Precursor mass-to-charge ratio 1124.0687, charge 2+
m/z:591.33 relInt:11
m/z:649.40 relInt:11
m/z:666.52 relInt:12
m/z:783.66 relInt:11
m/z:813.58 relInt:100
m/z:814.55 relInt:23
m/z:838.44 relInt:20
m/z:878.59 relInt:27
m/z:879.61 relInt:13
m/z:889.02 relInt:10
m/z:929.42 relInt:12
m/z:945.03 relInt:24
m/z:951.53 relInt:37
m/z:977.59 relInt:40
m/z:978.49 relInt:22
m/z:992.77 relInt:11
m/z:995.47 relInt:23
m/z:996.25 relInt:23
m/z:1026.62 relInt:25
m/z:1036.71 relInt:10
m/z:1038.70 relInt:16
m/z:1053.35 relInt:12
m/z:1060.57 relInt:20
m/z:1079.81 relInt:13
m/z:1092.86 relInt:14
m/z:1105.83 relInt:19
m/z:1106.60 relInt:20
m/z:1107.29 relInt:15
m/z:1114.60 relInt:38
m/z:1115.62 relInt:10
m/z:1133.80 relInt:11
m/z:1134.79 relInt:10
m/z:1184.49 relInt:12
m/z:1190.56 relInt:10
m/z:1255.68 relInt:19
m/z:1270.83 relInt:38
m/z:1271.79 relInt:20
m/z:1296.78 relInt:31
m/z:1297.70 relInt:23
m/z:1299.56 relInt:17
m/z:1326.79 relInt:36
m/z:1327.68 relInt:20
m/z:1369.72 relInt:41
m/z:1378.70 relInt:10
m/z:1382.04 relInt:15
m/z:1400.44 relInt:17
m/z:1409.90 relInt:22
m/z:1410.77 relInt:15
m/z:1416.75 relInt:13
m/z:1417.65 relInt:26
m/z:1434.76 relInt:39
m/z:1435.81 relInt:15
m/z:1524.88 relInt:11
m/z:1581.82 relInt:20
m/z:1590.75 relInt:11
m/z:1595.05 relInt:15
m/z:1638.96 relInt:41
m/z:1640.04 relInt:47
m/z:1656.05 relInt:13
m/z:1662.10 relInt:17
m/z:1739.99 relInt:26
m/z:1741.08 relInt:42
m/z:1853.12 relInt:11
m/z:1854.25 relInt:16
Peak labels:
y(7) 813.58
y(9) +NV 1026.62
y(11) +TQ 1255.68
y(12) +A 1326.79
y(15) +DTI 1656.05
b(13) 1434.76
b(13)-H2O 1416.75
b(13)-NH3 1417.65
precursor-H2O^2 1114.60
y(7)+i 814.55
y(12)+i 1327.68
b(13)+i 1435.81
Leading candidate: LESDFDTIATQNVPWQGVVK (confidence 0.90)
Chemical formula: C101H155N25O33
Calculated mass: 2246.1219 Da
Explained intensity: 27%
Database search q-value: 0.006
Measured neutral mass: 2246.123 Da
Residues the ladder does not order: L1-F5, D6-I8, T10-Q11, N12-V13, P14-K20

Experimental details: Species listed for the study: Bathymodiolus thermophilus and Bathymodiolus azoricus. The sample: material: gill tissue. The protein sample was treated with trypsin for digestion. MS2 resolution: low (0.5 m/z tolerance).